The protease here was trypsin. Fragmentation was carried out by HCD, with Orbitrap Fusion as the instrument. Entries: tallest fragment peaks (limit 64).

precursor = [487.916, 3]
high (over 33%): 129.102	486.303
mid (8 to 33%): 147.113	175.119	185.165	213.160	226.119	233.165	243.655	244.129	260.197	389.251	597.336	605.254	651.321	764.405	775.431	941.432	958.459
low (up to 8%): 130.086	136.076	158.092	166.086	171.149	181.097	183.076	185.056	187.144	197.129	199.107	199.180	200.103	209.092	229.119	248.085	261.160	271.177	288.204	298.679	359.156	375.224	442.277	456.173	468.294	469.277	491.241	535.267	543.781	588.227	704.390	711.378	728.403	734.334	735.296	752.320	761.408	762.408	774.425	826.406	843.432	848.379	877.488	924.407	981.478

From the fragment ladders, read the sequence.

Neutral mass 1460.726 Da (precursor m/z 487.916, 3+).

y series (read from the C-terminus; start 19.018, water plus a proton):
y1 175.119: +156.101 = R
y2 288.204: +113.085 = L/I
y3 389.251: +101.047 = T
y4 486.303: +97.052 = P
y6 728.403: +242.100 = a gap that could be N + Q
y7 843.432: +115.029 = D
y8 958.459: +115.027 = perhaps D
Between the last y ion and the whole peptide (MH+): 503.27 = an open gap

Beginning at a proton (1.007), read the b ions from the N-terminus:
b2 261.160: +260.153 = a gap that could be F + L/I
b? 734.334: +473.174 = an open gap
b? 848.379: +114.045 = N

The complement of y 958.459 lies 243.12 from b 261.160: a gap that could be D + K, or R + S
The complement of y 486.303 lies 128.06 from b 848.379: Q

Partial sequence: <260.153><243.12><115.027>DNQPTLR. Read L as L or I.

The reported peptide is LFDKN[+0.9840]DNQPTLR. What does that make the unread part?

The gap of 260.153 is LF, calculated 260.152.
The gap of 243.12 is DK, calculated 243.122.
The gap of 115.027 is N[+0.9840], calculated 115.027.
Whole peptide: calculated 1460.726 Da, measured 1460.726.

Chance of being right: 99%
Peak labels:
y1 175.119
y2 288.204
y3 389.251
y4 486.303
y4^2+ 243.655
y6 728.403
y7 843.432
y8 958.459
y9^2+ 543.781
b2 261.160
b6 734.334
b7 848.379
y1-NH3 158.092
y2-NH3 271.177
y4-H2O 468.294
y4-NH3 469.277
y5-NH3 597.336
y5-H2O^2+ 298.679
y6-NH3 711.378
y7-NH3 826.406
y8-NH3 941.432
y9-NH3^2+ 535.267
b4-NH3^2+ 244.129
b6-NH3^2+ 359.156
a2 233.165
internal-PT-H2O 181.097
internal-PT 199.107
internal-QP 226.119